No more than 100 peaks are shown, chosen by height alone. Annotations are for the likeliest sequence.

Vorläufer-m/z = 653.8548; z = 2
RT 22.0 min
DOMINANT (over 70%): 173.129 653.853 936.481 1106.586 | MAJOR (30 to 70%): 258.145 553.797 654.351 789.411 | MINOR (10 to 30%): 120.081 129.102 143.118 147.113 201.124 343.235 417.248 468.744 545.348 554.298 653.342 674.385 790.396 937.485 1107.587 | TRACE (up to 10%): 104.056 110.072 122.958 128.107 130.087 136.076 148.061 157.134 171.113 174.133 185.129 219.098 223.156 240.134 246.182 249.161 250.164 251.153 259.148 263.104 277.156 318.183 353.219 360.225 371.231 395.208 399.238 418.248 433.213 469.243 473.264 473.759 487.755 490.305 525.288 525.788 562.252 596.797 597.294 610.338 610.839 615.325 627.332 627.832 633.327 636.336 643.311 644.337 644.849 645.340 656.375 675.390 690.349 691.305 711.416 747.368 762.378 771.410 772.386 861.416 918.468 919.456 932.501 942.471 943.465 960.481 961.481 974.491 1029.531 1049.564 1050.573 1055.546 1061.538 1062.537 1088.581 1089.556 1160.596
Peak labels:
147.113: y(1)
246.182: y(2)
360.225: y(3)
417.248: y(4)
545.348: y(5)
674.385: y(6)
789.411: y(7)
395.208: y(7)²⁺
936.481: y(8)
468.744: y(8)²⁺
1049.564: y(9)
525.288: y(9)²⁺
1106.586: y(10)
553.797: y(10)²⁺
610.338: y(11)²⁺
201.124: b(2)
258.145: b(3)
371.231: b(4)
633.327: b(6)
1061.538: b(10)
1160.596: b(11)
129.102: y(1)-H2O
130.087: y(1)-NH3
399.238: y(4)-H2O
656.375: y(6)-H2O
772.386: y(7)-NH3
918.468: y(8)-H2O
919.456: y(8)-NH3
1088.581: y(10)-H2O
1089.556: y(10)-NH3
240.134: b(3)-H2O
353.219: b(4)-H2O
173.129: a(2)
343.235: a(4)
644.849: prec-H2O²⁺
645.340: prec-NH3²⁺
653.853: prec²⁺
143.118: int(IG-CO)
171.113: int(IG)
263.104: int(FD)
318.183: int(GLF)
120.081: imm. F
174.133: a(2)+i
259.148: b(3)+i
418.248: y(4)+i
469.243: y(8)²⁺+i
525.788: y(9)²⁺+i
554.298: y(10)²⁺+i
610.839: y(11)²⁺+i
654.351: prec²⁺+i
675.390: y(6)+i
937.485: y(8)+i
1050.573: y(9)+i
1062.537: b(10)+i
1107.587: y(10)+i
Sequences that fit: {"SIGLFDEKGNVK": "secure"}
Calculated monoisotopic mass: 1305.6929 Da; Error: +1.7 ppm; Matched intensity: 84%; Backbone bonds with an ion: 11 of 11; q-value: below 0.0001; Species: Methanococcus maripaludis; Precursor neutral mass: 1305.695 Da

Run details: The study's record names Nitratidesulfovibrio vulgaris str. Hildenborough and Methanococcus maripaludis S2. Cleavage enzyme: trypsin. Data were collected with HCD fragmentation on Orbitrap Exploris 480.